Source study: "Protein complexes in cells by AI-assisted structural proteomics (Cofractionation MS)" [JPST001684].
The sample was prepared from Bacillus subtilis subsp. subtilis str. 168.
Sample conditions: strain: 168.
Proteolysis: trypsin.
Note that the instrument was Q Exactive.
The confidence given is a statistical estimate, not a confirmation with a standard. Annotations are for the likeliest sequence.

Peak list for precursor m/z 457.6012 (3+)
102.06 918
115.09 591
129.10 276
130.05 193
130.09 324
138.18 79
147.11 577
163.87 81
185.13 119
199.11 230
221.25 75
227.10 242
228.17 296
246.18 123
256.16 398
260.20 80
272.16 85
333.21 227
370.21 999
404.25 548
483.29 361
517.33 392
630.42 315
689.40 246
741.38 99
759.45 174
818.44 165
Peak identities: immonium E 102.06, y1-18 129.10, y1-17 130.09, y1 147.11, y2 260.20, y4 517.33
Possible identities:
#1 LQIGDDLVKELK (likely)
#2 LAANLGTRDRGVK (long shot)